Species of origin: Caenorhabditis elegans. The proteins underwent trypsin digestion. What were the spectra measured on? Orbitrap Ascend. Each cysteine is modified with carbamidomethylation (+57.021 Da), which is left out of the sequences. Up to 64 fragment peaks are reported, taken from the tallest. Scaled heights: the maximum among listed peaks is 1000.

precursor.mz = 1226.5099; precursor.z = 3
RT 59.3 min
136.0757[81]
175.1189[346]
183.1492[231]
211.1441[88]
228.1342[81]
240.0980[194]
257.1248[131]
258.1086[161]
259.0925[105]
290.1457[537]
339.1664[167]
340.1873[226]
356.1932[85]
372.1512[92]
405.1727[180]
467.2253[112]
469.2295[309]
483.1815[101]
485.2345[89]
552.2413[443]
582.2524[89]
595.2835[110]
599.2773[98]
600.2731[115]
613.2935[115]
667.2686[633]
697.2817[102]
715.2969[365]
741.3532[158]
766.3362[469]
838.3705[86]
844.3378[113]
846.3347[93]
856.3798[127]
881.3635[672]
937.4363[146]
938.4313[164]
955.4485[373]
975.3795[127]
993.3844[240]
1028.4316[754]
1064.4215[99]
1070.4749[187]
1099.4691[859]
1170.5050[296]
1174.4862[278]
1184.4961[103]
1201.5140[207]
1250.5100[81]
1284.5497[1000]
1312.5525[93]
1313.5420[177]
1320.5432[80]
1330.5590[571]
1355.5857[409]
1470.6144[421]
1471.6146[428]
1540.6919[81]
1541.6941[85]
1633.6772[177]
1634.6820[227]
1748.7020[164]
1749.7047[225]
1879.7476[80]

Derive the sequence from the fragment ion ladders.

Taking the precursor at m/z 1226.5099 with its charge of 3+, we get a neutral mass of 3676.508 Da.

Beginning at water plus a proton (19.018), read the y ions from the C-terminus:
y1 175.1189: +156.1011 = R
y2 290.1457: +115.0268 = D
y3 405.1727: +115.0270 = D
y4 552.2413: +147.0686 = F
y5 667.2686: +115.0273 = D
y6 766.3362: +99.0676 = V
y7 881.3635: +115.0273 = D
y8 1028.4316: +147.0681 = F
y9 1099.4691: +71.0375 = A
y10 1170.5050: +71.0359 = A
y? 1284.5497: +114.0447 = maybe N, or G + G
y? 1355.5857: +71.0360 = A
y? 1470.6144: +115.0287 = D
y? 1633.6772: +163.0628 = Y
y? 1748.7020: +115.0248 = D
y? 1879.7476: +131.0456 = M
Interval from the last y ion to the full peptide (MH+): 1797.77 = a gap of unknown composition

b series, read from the N-terminus, beginning at a proton (1.007):
b2 258.1086: +257.1013 = maybe A + W, or C(+57.02) + P, or E + Q; order not shown
b4 485.2345: +227.1259 = maybe A + R, or L/I + N, or Q + V; order not shown
b5 613.2935: +128.0590 = Q
b6 741.3532: +128.0597 = Q
b7 856.3798: +115.0266 = D
b8 955.4485: +99.0687 = V
b9 1070.4749: +115.0264 = D
b10 1201.5140: +131.0391 = M
b11 1330.5590: +129.0450 = E
b13 1540.6919: +210.1329 = maybe L/I + P; order not shown

Across the two ladders, b 1540.6919 to the complement of y 1879.7476: 258.08 = maybe E + E

These steps get as far as [gap 257.1013][gap 227.1259]QQDVDME[gap 210.1329][gap 258.08]MDYDA[gap 114.0447]AAFDVDFDDR, leaving the gaps open.

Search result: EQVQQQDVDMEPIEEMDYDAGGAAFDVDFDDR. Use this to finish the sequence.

EQ weighs 257.101, for the gap of 257.1013.
VQ weighs 227.127, for the gap of 227.1259.
PI weighs 210.137, for the gap of 210.1329.
EE weighs 258.085, for the gap of 258.08.
GG weighs 114.043, for the gap of 114.0447.
Its calculated mass is 3676.509 Da, and the precursor gives 3676.508.

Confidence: 0.99
Fragment ions: imm Y 136.0757; y1 175.1189; internal PI-CO 183.1492; internal PI 211.1441; internal QV 228.1342; b2-H2O 240.0980; internal QQ 257.1248; b2 258.1086; internal EE 259.0925; y2 290.1457; b3-H2O 339.1664; internal EPI 340.1873; internal QVQ 356.1932; internal QQD 372.1512; y3 405.1727; b4-H2O 467.2253; internal EPIE 469.2295; b4 485.2345; y4 552.2413; b5-H2O 595.2835; internal PIEEM 600.2731; b5 613.2935; y5 667.2686; internal PIEEMD 715.2969; b6 741.3532; y6 766.3362; b7-H2O 838.3705; b7 856.3798; y7 881.3635; b8-H2O 937.4363; b8-H2O isotope 938.4313; b8 955.4485; y8 1028.4316; b9 1070.4749; y9 1099.4691; y10 1170.5050; y21²⁺ 1174.4862; b10-NH3 1184.4961; b10 1201.5140; y12 1284.5497; b11-H2O 1312.5525; b11-NH3 1313.5420; b11 1330.5590; y13 1355.5857; y14 1470.6144; y14 isotope 1471.6146; b13 1540.6919; b13 isotope 1541.6941; y15 1633.6772; y15 isotope 1634.6820; y16 1748.7020; y16 isotope 1749.7047; y17 1879.7476